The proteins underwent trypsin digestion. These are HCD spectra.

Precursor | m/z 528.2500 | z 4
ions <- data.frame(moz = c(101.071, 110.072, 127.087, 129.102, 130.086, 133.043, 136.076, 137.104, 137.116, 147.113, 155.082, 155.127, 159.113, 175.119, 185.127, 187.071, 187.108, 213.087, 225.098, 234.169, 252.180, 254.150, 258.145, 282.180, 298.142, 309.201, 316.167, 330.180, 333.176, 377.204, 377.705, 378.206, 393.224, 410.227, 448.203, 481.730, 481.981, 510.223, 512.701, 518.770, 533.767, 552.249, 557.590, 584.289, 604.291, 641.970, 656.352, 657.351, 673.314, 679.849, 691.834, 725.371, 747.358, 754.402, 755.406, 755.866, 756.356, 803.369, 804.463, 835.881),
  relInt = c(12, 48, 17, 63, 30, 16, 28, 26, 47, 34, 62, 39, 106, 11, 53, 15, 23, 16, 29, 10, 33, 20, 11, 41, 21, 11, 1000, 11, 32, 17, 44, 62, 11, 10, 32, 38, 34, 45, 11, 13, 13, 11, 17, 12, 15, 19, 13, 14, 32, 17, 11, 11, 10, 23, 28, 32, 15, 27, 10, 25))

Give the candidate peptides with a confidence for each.
SVPGVC(+57.02)GASQTHQKPQN(+0.98)GEK 90%

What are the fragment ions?
Imm-Q 101.071; Imm-H 110.072; y1-H2O 129.102; y1-NH3 130.086; Imm-C(cam) 133.043; y1 147.113; a2 159.113; b2 187.108; y2-H2O 258.145; y3 333.176; y4 448.203; y18⁴⁺ 481.730; y18⁴⁺+i 481.981; y9²⁺ 533.767; y15³⁺ 557.590; y10²⁺ 584.289; y18³⁺ 641.970; y6 673.314; y12²⁺ 691.834; y14-NH3²⁺ 747.358; y14²⁺ 755.866; y15²⁺ 835.881